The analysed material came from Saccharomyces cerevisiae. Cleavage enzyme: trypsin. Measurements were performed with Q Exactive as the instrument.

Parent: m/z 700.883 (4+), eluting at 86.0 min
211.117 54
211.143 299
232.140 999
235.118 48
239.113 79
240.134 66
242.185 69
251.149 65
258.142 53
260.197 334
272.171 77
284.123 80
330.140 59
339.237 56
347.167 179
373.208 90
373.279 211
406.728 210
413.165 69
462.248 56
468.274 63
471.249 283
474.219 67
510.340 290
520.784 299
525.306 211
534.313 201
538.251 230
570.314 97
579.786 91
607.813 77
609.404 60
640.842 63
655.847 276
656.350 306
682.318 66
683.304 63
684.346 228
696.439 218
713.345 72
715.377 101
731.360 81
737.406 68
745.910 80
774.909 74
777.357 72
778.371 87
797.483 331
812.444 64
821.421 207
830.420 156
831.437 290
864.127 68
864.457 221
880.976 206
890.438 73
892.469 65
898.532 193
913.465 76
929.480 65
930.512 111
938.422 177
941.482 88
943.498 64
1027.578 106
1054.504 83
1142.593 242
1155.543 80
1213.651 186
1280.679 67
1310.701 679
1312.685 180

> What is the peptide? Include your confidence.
{"PIKETDKEVVLTHPADETTSVHILK": "confident"}

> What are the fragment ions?
* 260.20 = y2 +LK
* 373.28 = y3 +I
* 510.34 = y4 +H
* 609.40 = y5 +V
* 696.44 = y6 +S
* 797.48 = y7 +T
* 898.53 = y8 +T
* 1027.58 = y9 +E
* 1142.59 = y10 +D
* 1213.65 = y11 +A
* 1310.70 = y12 +P
* 655.85 = y12^2
* 774.91 = y14^2 +TH
* 831.44 = y15^2 +L
* 880.98 = y16^2 +V
* 930.51 = y17^2 +V
* 821.42 = y22^3
* 864.13 = y23^3 +K
* 211.14 = b2 +PI
* 339.24 = b3 +K
* 468.27 = b4 +E
* 684.35 = b6 +TD
* 812.44 = b7 +K
* 406.73 = b7^2
* 941.48 = b8 +E
* 471.25 = b8^2
* 520.78 = b9^2 +V
* 570.31 = b10^2 +V
* 745.91 = b13^2 +LTH
* 731.36 = b20^3
* 242.19 = y2-H2O
* 715.38 = y13-H2O^2
* 462.25 = b8-H2O^2
* 737.41 = b13-NH3^2
* 211.12 = internal TH-CO
* 235.12 = internal HP
* 239.11 = internal TH
* 240.13 = internal KE-H2O
* 251.15 = internal HI
* 258.14 = internal KE
* 284.12 = internal PAD
* 413.17 = internal PADE
* 474.22 = internal KETD
* 656.35 = y12^2 13C